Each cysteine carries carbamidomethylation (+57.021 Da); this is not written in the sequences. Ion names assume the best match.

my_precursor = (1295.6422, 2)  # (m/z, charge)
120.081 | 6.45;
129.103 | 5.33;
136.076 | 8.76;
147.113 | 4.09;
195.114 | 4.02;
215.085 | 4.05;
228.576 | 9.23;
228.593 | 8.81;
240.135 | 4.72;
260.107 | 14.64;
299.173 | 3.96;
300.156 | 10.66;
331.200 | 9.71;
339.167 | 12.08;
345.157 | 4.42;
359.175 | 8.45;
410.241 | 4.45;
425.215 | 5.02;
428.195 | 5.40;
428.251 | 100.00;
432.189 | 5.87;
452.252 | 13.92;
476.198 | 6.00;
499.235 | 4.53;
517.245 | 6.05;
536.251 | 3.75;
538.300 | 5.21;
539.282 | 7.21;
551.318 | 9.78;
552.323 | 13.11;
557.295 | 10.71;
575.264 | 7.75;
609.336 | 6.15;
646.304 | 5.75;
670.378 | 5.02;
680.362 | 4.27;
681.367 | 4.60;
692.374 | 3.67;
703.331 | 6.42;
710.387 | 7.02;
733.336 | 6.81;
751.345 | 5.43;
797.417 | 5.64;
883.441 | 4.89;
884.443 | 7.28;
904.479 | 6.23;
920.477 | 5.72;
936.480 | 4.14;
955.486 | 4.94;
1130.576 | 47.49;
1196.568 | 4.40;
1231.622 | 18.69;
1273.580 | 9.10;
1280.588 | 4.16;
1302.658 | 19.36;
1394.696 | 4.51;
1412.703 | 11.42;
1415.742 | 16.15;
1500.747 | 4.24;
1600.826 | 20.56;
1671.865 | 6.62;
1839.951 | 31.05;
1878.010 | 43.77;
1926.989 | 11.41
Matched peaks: y1 = 147.113 | y3 = 331.200 | y4 = 428.251 | y5 = 557.295 | y6 = 670.378 | y8 = 904.479 | y10 = 1130.576 | y11 = 1231.622 | y12 = 1302.658 | y13 = 1415.742 | y15 = 1600.826 | y16 = 1671.865 | y18 = 1839.951 | y18²⁺ = 920.477 | y19 = 1926.989 | b3 = 260.107 | b4 = 359.175 | b6 = 517.245 | b8 = 751.345 | y1-H2O = 129.103 | y4-H2O = 410.241 | y5-H2O = 539.282 | y19-NH3²⁺ = 955.486 | b6-H2O = 499.235 | b7-H2O = 646.304 | b8-H2O = 733.336 | internal-PP = 195.114 | internal-PAA = 240.135 | internal-GQL = 299.173 | internal-PAAGQ = 425.215 | internal-PAAGQL = 538.300 | internal-PESFIE = 703.331 | imm F = 120.081
Assignment: GAMVASFSPAAGQLATPESFIEPPSK - confident
Molecular formula: C116H180N28O37S
Calculated monoisotopic mass: 2589.2785 Da
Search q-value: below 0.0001
From protein: mRNA-decapping enzyme 1A (DCP1A, Q9NPI6)
Position in protein: 415-440
Taxon: Homo sapiens
Observed mass: 2589.270 Da
Order not fixed by the main ion series: G1-M3, A5-S6, P9-A10, G12-Q13, P17-E18, S19-F20, P24-S25

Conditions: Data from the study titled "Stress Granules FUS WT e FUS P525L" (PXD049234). Sample: Homo sapiens. Arsenite-induced stress granules enriched by mild lysis and differential centrifugation, immunoprecipitated via GFP-G3BP1 on magnetic beads; on-bead reduction, alkylation, digestion, desalting; LC-MS/MS on Orbitrap Exploris 480, positive ESI. The sample: material: stress granule immunoprecipitate; genotype: FUS wild type; treatment: anti-GFP pull-down (GFP-G3BP1); stress: sodium arsenite 0.5 mM. Protein cleavage by trypsin. Fragmentation by HCD; spectra measured on Orbitrap Exploris 480.